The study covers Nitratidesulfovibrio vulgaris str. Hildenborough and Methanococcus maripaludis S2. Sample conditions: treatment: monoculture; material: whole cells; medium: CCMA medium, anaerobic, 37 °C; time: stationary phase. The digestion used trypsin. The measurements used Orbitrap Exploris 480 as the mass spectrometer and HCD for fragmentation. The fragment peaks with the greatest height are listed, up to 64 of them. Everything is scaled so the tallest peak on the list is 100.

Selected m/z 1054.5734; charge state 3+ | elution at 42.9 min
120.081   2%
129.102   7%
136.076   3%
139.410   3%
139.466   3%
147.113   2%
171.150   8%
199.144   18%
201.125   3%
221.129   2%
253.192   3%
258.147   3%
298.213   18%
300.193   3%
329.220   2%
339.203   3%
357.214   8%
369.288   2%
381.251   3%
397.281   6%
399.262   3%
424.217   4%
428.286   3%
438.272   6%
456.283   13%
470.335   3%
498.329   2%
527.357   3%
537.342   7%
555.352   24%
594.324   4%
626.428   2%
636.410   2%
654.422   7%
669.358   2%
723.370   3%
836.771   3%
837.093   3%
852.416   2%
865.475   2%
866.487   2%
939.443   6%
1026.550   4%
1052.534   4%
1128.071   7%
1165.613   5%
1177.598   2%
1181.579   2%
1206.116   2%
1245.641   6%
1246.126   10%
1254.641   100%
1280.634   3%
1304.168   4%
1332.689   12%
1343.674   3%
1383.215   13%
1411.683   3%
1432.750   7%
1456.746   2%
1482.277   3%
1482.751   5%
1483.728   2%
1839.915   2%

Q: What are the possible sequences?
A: VVVVTGVPGVGGTTVTQKAMDILSEEGLNYK
Match probability: 0.99

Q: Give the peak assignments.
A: 129.10 (y1-H2O); 136.08 (imm Y); 147.11 (y1); 171.15 (a2); 199.14 (b2); 201.13 (internal VT); 258.15 (internal VTG); 298.21 (b3); 300.19 (internal VVT); 357.21 (internal VVTG); 369.29 (a4); 397.28 (b4); 399.26 (internal VVVT); 424.22 (y3); 470.34 (a5); 498.33 (b5); 527.36 (a6); 537.34 (b6-H2O); 555.35 (b6); 594.32 (y5); 626.43 (a7); 636.41 (b7-H2O); 654.42 (b7); 723.37 (y6); 852.42 (y7); 939.44 (y8); 1052.53 (y9); 1128.07 (y21²⁺); 1165.61 (y10); 1177.60 (y22²⁺); 1206.12 (y23²⁺); 1245.64 (y24-H2O²⁺); 1246.13 (y24-NH3²⁺); 1254.64 (y24²⁺); 1280.63 (y11); 1304.17 (y25²⁺); 1332.69 (y26²⁺); 1383.22 (y27²⁺); 1411.68 (y12); 1432.75 (y28²⁺); 1482.28 (y29²⁺); 1839.92 (y16)

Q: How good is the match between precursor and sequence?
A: Theory gives m/z 1054.5636; the error is then +9.3 ppm.

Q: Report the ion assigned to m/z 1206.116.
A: The peak at m/z 1206.116 comes from y23²⁺, that is, the last 23 residues (GVGGTTVTQKAMDILSEEGLNYK), charge 2+.

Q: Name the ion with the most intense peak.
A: m/z 1254.641 = y24²⁺; the last 24 residues (PGVGGTTVTQKAMDILSEEGLNYK), charge 2+.

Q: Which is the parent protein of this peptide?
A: Adenylate kinase (adkA, Q6LYG0, Methanococcus maripaludis), residues 5 to 35.